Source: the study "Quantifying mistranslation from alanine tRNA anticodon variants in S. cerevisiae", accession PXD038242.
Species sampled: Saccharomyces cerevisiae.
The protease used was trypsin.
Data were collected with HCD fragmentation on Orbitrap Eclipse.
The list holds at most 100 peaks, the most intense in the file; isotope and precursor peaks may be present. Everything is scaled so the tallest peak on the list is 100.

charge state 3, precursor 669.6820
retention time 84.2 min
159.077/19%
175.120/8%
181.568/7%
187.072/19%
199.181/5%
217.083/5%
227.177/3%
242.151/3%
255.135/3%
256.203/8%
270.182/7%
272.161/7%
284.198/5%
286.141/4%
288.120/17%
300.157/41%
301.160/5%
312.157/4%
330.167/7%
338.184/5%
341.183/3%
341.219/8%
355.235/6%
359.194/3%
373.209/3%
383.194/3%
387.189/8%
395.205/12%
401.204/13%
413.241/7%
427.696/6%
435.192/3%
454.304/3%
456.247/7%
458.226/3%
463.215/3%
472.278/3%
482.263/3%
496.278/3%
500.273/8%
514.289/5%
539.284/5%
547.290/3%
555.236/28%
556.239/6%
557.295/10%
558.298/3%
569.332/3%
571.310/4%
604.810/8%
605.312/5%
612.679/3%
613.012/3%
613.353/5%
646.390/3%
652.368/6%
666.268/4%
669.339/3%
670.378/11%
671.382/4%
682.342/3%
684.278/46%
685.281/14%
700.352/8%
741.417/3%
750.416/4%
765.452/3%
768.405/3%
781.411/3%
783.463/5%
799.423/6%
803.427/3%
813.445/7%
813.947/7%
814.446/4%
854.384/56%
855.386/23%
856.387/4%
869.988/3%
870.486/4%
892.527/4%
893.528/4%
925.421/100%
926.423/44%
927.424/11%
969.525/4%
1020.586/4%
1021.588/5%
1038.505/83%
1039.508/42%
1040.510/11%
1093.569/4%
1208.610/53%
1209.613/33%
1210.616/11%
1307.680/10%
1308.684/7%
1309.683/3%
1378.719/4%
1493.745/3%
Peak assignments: 159.077 -> a2; 175.120 -> y1; 187.072 -> b2; 199.181 -> internal-IL-CO; 217.083 -> internal-TD; 227.177 -> internal-IL; 242.151 -> internal-AK(+42.01); 256.203 -> internal-K(+42.01)L-CO; 270.182 -> internal-VK(+42.01); 272.161 -> a3; 284.198 -> internal-K(+42.01)L; 286.141 -> internal-DAV; 288.120 -> internal-TDA; 300.157 -> b3; 301.160 -> b3 13C; 312.157 -> internal-LTD-H2O; 330.167 -> internal-LTD; 338.184 -> y2; 341.219 -> internal-AVK(+42.01); 355.235 -> internal-K(+42.01)LA; 387.189 -> internal-TDAV; 395.205 -> y3; 401.204 -> internal-LTDA; 413.241 -> b4; 427.696 -> y6²⁺; 454.304 -> internal-AVK(+42.01)L; 456.247 -> internal-DAVK(+42.01); 463.215 -> y7²⁺; 496.278 -> b5-H2O; 514.289 -> b5; 555.236 -> y4; 556.239 -> y4 13C; 604.810 -> y9²⁺; 605.312 -> y9²⁺ 13C; 666.268 -> y5-H2O; 682.342 -> b7-H2O; 684.278 -> y5; 685.281 -> y5 13C; 700.352 -> b7; 781.411 -> b8-H2O; 799.423 -> b8; 854.384 -> y6; 855.386 -> y6 13C; 856.387 -> y6 13C2; 925.421 -> y7; 926.423 -> y7 13C; 927.424 -> y7 13C2; 969.525 -> b9; 1038.505 -> y8; 1039.508 -> y8 13C; 1040.510 -> y8 13C2; 1208.610 -> y9; 1209.613 -> y9 13C; 1210.616 -> y9 13C2; 1307.680 -> y10; 1308.684 -> y10 13C; 1309.683 -> y10 13C2; 1378.719 -> y11; 1493.745 -> y12
Proposed peptide: DAILTDAVK(+42.01)LAK(+42.01)EC(+57.02)GYR
Confidence: 0.90
Lower-ranked matches: nothing close
Mods: acetylation on K9, acetylation on K12 and carbamidomethylation on C14 | Chemical formula: C87H143N23O29S | Calculated mass: 2006.0143 Da | Precursor error: +4.9 ppm | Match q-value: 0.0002 | Protein match: Pyruvate carboxylase 1 (PYC1, P11154) | Location: 273-289 | Organism: Saccharomyces cerevisiae | Residues whose order the peaks leave open: D1-A2